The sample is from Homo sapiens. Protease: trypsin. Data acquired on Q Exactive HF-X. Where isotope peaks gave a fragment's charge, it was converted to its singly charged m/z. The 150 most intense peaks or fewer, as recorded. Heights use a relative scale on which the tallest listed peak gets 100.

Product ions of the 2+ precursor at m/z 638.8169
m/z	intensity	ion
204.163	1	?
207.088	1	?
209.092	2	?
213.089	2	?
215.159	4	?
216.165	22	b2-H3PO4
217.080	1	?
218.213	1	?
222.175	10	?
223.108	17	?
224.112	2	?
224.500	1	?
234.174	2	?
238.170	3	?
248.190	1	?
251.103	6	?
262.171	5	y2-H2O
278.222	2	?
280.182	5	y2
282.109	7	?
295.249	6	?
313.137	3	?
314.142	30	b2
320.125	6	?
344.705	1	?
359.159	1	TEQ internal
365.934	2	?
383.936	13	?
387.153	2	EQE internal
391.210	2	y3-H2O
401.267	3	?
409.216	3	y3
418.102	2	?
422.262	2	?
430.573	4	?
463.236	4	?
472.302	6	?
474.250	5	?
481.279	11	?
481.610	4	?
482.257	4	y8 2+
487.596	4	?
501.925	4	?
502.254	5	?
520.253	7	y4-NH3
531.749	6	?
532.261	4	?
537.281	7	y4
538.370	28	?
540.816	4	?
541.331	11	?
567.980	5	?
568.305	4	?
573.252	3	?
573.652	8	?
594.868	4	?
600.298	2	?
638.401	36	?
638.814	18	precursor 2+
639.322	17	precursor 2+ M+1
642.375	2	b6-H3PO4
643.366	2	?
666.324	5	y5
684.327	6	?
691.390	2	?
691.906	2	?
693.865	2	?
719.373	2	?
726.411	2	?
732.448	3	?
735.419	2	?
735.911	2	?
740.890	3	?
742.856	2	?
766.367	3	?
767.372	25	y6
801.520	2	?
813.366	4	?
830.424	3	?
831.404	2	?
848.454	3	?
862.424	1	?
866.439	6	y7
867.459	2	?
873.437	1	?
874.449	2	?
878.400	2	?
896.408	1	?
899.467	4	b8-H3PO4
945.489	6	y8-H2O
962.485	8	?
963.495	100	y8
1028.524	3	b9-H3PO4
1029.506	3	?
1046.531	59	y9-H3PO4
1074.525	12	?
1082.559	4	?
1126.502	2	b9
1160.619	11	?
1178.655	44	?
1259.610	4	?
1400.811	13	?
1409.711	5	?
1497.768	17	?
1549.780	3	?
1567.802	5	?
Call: K[+4.0251]T[+79.9663]PVTEQEEK[+4.0251]
Reliability: near certain
Calculated monoisotopic mass: 1275.6199 Da
Precursor error: -0.5 ppm
Share of listed intensity explained: 43%
Bond coverage: 8 of 9
Protein match: Sister chromatid cohesion protein PDS5 homolog B (PDS5B, Q9NTI5)
Species: Homo sapiens
Measured neutral mass: 1275.619 Da
Order not shown by the fragments: K1-T2